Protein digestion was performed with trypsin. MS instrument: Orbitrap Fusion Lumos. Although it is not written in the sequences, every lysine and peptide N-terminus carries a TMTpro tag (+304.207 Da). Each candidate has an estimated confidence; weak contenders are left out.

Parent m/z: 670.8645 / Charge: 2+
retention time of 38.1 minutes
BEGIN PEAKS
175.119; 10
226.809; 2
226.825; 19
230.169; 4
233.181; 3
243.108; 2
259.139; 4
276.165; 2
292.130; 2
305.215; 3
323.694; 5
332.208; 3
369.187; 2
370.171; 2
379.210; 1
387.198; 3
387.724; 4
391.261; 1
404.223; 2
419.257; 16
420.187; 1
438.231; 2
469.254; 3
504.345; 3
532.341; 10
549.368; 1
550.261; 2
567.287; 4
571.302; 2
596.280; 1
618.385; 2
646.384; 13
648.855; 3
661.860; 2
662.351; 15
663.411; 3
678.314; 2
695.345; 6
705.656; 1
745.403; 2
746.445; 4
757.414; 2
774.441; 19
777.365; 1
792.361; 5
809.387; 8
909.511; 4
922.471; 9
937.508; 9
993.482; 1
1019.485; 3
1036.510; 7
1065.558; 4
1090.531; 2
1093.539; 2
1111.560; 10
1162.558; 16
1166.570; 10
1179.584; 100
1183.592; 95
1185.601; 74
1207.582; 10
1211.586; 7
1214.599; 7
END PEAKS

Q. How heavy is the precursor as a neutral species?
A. The m/z less the proton mass (1.00728), all multiplied by 2, is 1339.714 Da.

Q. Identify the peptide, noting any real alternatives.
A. NLNQYQTR
Confidence: 99%

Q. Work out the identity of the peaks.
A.
175.119 → y1+
259.139 → y2-NH3+
276.165 → y2+
305.215 → intact tag
387.198 → y3-NH3+
391.261 → a1+
404.223 → y3+
419.257 → b1+
420.187 → int QYQ
504.345 → a2+
532.341 → b2+
550.261 → y4-NH3+
567.287 → y4+
618.385 → a3+
646.384 → b3+
661.860 → precursor-H2O++
662.351 → precursor-NH3++
678.314 → y5-NH3+
695.345 → y5+
746.445 → a4+
757.414 → b4-NH3+
774.441 → b4+
792.361 → y6-NH3+
809.387 → y6+
909.511 → a5+
922.471 → y7+
937.508 → b5+
1065.558 → b6+

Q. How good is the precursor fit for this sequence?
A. Error -1.8 ppm vs. calculated m/z 670.8657.

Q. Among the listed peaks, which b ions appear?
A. b1, b2, b3, b4, b5 and b6.

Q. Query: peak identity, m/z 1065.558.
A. Assignment for m/z 1065.558: b6+, i.e. the first 6 residues (NLNQYQ), charge 1+.